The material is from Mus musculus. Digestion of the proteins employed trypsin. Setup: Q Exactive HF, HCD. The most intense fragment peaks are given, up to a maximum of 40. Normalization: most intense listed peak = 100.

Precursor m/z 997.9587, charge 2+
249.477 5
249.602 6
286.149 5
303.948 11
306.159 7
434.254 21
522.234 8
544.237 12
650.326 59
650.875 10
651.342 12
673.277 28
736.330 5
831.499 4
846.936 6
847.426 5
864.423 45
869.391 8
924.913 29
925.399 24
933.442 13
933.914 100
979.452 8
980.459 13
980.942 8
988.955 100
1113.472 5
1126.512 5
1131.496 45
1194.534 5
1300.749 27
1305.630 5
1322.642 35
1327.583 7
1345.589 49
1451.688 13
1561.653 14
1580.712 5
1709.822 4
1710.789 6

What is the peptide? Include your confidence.
1. EREEEPVFDVDSEMRK: 99%

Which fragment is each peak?
988.955 = precursor-H2O++ | 650.326 = y5 | 1345.589 = b11 | 864.423 = y7 | 1131.496 = b9 | 1322.642 = y11 | 924.913 = b15++ | 673.277 = b5 | 434.254 = y3 | 1561.653 = b13 | 1451.688 = y12 | 933.442 = y15++ | 544.237 = b4 | 979.452 = y8 | 869.391 = b7 | 1327.583 = b11-H2O | 1305.630 = y11-NH3 | 1580.712 = y13 | 1113.472 = b9-H2O | 1126.512 = y9 | 286.149 = b2

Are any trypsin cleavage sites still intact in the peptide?
After R2 and R15; 2 in total.

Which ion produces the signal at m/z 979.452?
Ion y8 is the peak at m/z 979.452: the last 8 residues (DVDSEMRK), charge 1+.

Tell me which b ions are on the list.
b2, b4, b5, b7, b9, b11, b13 and b15.

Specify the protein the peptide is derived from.
Titin (Ttn, A2ASS6), residues 27968 to 27983.